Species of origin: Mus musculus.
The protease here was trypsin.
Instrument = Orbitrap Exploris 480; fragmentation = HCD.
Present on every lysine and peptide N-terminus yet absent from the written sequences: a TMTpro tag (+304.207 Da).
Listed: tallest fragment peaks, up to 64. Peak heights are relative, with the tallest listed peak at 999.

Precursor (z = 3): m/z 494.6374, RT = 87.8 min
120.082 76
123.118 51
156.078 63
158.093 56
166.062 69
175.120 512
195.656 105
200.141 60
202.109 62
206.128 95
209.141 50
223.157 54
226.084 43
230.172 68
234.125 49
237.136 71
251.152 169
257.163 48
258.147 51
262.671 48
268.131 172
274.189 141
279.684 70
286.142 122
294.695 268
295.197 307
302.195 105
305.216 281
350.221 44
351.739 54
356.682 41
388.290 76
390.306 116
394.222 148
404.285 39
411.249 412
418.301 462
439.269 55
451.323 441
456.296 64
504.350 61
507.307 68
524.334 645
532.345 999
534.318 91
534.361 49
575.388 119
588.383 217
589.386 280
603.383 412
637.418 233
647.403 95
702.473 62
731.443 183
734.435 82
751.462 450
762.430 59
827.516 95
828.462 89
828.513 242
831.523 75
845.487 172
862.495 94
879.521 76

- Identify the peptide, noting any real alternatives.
  1) LNAQNIIHVR [0.99]

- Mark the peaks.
  y(1)-NH3 at 158.093, y(1) at 175.120, y(3)++ at 206.128, int HV-CO at 209.141, int IH-CO at 223.157, int HV at 237.136, int IH at 251.152, y(2)-NH3 at 257.163, y(4)++ at 262.671, y(2) at 274.189, cleaved tag at 305.216, int IHV at 350.221, a(1) at 390.306, y(3)-NH3 at 394.222, y(3) at 411.249, b(1) at 418.301, a(2) at 504.350, y(4)-NH3 at 507.307, y(4) at 524.334, b(2) at 532.345, a(3) at 575.388, b(3) at 603.383, y(5) at 637.418, b(4) at 731.443, y(6)-NH3 at 734.435, y(6) at 751.462, b(5)-NH3 at 828.462, b(5) at 845.487, y(7)-NH3 at 862.495, y(7) at 879.521

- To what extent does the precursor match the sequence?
  The computed m/z is 494.6339; the error is therefore +7.1 ppm.

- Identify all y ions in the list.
  y1, y2, y3, y4, y5, y6 and y7.